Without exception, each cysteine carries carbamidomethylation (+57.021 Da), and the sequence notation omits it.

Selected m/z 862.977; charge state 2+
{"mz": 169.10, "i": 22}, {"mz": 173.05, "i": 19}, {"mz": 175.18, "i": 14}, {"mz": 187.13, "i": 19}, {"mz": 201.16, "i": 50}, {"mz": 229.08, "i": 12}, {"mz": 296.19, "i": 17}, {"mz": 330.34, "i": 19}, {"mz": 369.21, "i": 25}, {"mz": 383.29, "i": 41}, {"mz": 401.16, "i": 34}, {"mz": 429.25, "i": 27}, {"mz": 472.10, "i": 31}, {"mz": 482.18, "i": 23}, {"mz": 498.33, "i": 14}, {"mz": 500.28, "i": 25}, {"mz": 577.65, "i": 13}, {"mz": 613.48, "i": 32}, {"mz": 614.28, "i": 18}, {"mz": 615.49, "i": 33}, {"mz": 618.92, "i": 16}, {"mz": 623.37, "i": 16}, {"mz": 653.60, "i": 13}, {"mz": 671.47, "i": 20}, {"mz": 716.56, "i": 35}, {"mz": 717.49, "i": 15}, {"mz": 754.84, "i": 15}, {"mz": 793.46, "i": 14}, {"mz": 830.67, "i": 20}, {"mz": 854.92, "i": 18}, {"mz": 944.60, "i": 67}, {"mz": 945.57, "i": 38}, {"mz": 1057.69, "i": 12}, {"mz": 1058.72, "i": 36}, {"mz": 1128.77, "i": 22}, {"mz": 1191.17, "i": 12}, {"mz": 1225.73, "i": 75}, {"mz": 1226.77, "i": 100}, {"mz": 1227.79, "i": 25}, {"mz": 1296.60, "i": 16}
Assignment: VTLDAPAIDLTPTIER
Match confidence: near certain, 99%
PTMs: none | Theoretical neutral mass: 1723.9356 Da | Cleavages seen: 9 of 15 | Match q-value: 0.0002 | Measured neutral mass: 1723.939 Da
Assigned peaks:
{"mz": 169.10, "i": 22} <unassigned>, {"mz": 173.05, "i": 19} <a2>, {"mz": 175.18, "i": 14} <y1>, {"mz": 187.13, "i": 19} <unassigned>, {"mz": 201.16, "i": 50} <b2>, {"mz": 229.08, "i": 12} <unassigned>, {"mz": 296.19, "i": 17} <b3-H2O>, {"mz": 330.34, "i": 19} <unassigned>, {"mz": 369.21, "i": 25} <unassigned>, {"mz": 383.29, "i": 41} <unassigned>, {"mz": 401.16, "i": 34} <unassigned>, {"mz": 429.25, "i": 27} <b4>, {"mz": 472.10, "i": 31} <unassigned>, {"mz": 482.18, "i": 23} <b5-H2O>, {"mz": 498.33, "i": 14} <unassigned>, {"mz": 500.28, "i": 25} <b5>, {"mz": 577.65, "i": 13} <unassigned>, {"mz": 613.48, "i": 32} <y11^2+>, {"mz": 614.28, "i": 18} <unassigned>, {"mz": 615.49, "i": 33} <y5>, {"mz": 618.92, "i": 16} <unassigned>, {"mz": 623.37, "i": 16} <unassigned>, {"mz": 653.60, "i": 13} <unassigned>, {"mz": 671.47, "i": 20} <unassigned>, {"mz": 716.56, "i": 35} <y6>, {"mz": 717.49, "i": 15} <y6 iso1>, {"mz": 754.84, "i": 15} <unassigned>, {"mz": 793.46, "i": 14} <unassigned>, {"mz": 830.67, "i": 20} <unassigned>, {"mz": 854.92, "i": 18} <precursor-NH3^2+>, {"mz": 944.60, "i": 67} <y8>, {"mz": 945.57, "i": 38} <y8 iso1>, {"mz": 1057.69, "i": 12} <y9>, {"mz": 1058.72, "i": 36} <unassigned>, {"mz": 1128.77, "i": 22} <y10>, {"mz": 1191.17, "i": 12} <unassigned>, {"mz": 1225.73, "i": 75} <y11>, {"mz": 1226.77, "i": 100} <unassigned>, {"mz": 1227.79, "i": 25} <unassigned>, {"mz": 1296.60, "i": 16} <y12>

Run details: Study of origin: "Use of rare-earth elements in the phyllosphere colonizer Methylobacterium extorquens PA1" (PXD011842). Source organism: Methylorubrum extorquens PA1. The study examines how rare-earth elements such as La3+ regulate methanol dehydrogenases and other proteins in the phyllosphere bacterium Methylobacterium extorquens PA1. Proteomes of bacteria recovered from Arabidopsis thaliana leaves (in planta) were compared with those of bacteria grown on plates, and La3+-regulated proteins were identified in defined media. Protein cleavage by trypsin. Instrument: Orbitrap Fusion, HCD. Fragment masses are of low resolution, good to about 0.5 m/z.